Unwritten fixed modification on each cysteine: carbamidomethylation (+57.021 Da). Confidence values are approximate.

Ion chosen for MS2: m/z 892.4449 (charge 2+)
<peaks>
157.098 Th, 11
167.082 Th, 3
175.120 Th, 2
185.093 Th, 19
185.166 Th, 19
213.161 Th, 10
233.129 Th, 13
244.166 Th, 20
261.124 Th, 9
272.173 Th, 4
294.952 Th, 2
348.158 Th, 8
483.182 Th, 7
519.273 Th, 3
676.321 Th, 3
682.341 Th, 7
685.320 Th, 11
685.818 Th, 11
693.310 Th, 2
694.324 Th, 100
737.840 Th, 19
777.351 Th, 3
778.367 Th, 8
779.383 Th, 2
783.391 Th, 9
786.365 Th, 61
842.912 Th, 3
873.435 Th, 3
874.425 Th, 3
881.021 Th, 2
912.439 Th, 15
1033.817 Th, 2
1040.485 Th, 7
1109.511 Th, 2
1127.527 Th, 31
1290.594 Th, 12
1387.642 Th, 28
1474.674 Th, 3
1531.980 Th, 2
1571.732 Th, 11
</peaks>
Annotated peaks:
y2: 244.166
y5: 519.273
y6: 682.341
y7: 783.391
y8: 912.439
y9: 1040.485
y10: 1127.527
y11: 1290.594
y12: 1387.642
y12++: 694.324
y13: 1474.674
y13++: 737.840
y14: 1571.732
y14++: 786.365
y15++: 842.912
b2: 213.161
y10-H2O: 1109.511
y12-H2O++: 685.320
y12-NH3++: 685.818
y14-H2O++: 777.351
a2: 185.166
int PS-CO: 157.098
int PS-H2O: 167.082
int PS: 185.093
int PY-CO: 233.129
int PY: 261.124
int SPY: 348.158
Proposed peptides:
1. VIPSPYSQETYSSTPK (prob. 99%)
Monoisotopic mass: 1782.8676 Da
Mass error: +4.3 ppm
Intensity explained: 91%
Bond coverage: 12 of 15
Source protein: Inhibitory synaptic factor 2A (INSYN2A, Q6ZSG2)
Position in protein: 446-461
Observed mass: 1782.875 Da

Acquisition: The sample analysed here came from Homo sapiens. Dissociation method: HCD.